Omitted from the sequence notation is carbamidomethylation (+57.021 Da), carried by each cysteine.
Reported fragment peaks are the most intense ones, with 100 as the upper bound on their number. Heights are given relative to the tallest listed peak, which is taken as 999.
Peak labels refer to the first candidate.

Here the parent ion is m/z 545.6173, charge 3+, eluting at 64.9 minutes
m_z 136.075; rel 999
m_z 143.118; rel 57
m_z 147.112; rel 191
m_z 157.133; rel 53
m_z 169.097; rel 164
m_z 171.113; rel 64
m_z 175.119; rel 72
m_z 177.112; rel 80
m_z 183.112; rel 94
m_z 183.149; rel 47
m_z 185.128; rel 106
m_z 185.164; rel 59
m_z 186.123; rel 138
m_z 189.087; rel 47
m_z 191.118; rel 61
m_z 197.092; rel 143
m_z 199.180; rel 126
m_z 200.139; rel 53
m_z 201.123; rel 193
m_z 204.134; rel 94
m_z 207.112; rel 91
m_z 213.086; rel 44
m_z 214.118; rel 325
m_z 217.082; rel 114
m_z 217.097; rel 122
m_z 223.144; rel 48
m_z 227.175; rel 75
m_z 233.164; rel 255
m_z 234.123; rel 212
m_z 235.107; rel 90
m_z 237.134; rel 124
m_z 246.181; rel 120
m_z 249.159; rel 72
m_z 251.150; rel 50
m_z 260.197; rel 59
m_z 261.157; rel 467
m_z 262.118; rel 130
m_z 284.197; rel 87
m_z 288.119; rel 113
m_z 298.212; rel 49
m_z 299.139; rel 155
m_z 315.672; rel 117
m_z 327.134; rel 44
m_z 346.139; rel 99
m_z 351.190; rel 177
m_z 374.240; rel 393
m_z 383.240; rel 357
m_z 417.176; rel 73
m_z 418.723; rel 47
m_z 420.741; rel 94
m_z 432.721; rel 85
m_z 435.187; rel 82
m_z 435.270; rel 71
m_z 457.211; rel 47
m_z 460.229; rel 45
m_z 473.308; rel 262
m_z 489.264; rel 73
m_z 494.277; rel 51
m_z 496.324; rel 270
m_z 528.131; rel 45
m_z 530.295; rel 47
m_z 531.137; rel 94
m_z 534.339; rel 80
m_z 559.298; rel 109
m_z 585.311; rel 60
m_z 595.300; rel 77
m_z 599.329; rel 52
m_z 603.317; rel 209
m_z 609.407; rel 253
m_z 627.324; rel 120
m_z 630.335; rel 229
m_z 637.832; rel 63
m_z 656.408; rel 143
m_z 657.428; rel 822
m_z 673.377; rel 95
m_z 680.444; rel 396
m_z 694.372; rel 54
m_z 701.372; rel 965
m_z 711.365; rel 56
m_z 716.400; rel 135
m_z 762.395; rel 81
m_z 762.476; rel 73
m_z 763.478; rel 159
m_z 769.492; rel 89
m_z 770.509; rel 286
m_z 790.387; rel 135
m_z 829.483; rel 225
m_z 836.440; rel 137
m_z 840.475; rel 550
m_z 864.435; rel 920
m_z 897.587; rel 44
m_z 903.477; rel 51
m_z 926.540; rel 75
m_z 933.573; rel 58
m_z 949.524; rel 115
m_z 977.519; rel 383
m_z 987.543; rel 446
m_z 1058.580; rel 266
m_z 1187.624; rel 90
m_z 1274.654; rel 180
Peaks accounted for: 147.112 y(1) | 246.181 y(2) | 383.240 y(3) | 496.324 y(4) | 609.407 y(5) | 680.444 y(6) | 840.475 y(7) | 420.741 y(7)++ | 987.543 y(8) | 494.277 y(8)++ | 1058.580 y(9) | 1187.624 y(10) | 1274.654 y(11) | 637.832 y(11)++ | 711.365 y(12)++ | 214.118 b(2) | 585.311 y(10)-H2O++ | 197.092 b(2)-NH3 | 186.123 a(2) | 288.119 int(SEA) | 298.212 int(ALI) | 435.187 int(FSEA) | 435.270 int(ALIH)
Likeliest peptide: VNFSEAFCALIHVK
Confidence: near certain, 99%
Other contenders: none
Precursor error: +0.9 ppm | Protein match: V-type proton ATPase subunit C (Vha44, Q9V7N5) | Protein positions: 734-747 | Organism: Drosophila melanogaster | Measured neutral mass: 1633.830 Da

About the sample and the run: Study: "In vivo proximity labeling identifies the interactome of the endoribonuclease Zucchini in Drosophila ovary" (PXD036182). Species: Drosophila melanogaster. Experimental condition: material: ovary; genotype: transgenic Zucchini-TurboID; treatment: bait: Zucchini-TurboID; extract: streptavidin-enriched biotinylated peptides. Digest: trypsin. Data were collected with HCD fragmentation on Orbitrap Eclipse.